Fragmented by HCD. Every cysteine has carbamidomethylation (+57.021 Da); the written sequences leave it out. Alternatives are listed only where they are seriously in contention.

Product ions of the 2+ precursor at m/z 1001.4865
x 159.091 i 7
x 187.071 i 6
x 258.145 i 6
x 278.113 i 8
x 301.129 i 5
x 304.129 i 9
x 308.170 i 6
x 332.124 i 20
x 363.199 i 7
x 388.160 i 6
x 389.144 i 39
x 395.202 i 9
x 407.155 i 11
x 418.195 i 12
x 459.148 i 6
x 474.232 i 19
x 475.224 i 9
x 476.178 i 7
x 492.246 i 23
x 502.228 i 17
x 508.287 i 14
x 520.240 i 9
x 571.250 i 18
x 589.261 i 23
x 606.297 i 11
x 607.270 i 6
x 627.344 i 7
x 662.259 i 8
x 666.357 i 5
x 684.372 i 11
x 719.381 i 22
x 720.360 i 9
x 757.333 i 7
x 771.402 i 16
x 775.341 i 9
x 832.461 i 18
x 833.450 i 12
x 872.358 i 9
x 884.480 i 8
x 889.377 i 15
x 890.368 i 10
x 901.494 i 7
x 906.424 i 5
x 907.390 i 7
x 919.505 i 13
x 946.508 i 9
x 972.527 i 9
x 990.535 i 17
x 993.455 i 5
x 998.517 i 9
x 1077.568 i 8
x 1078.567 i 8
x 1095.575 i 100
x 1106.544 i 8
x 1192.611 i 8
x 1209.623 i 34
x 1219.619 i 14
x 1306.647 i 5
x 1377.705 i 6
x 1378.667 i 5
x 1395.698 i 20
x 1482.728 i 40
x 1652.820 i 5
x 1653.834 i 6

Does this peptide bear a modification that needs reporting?
Negative.

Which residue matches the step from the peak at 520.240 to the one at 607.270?
Observed difference: 87.030. Matching residue: serine (S). Residue mass: 87.032.

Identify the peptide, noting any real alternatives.
EGYGLSWNPNLSGHLLSAS, 0.99

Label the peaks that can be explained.
1095.58 (y11), 1482.73 (y14), 389.14 (b4-H2O), 1209.62 (y12), 492.25 (a5), 589.26 (b6-H2O), 332.12 (b3-H2O), 1395.70 (y13), 502.23 (b5-H2O), 771.40 (y8), 889.38 (b8-H2O), 407.16 (b4), 606.30 (int PNLSGH), 684.37 (y7), 890.37 (b8-NH3), 998.52 (y10), 520.24 (b5), 775.34 (b7-H2O), 395.20 (int LSGH), 1078.57 (y11-H2O M+1), 278.11 (int GYG), 884.48 (y9), 1077.57 (y11-H2O), 627.34 (y6), 159.09 (W immonium), 907.39 (b8), 308.17 (int GHL), 258.15 (int GLS), 187.07 (b2), 388.16 (int SWN), 607.27 (b6), 1653.83 (y16 M+1), 666.36 (y7-H2O), 1378.67 (y13-NH3), 301.13 (int WN), 1652.82 (y16)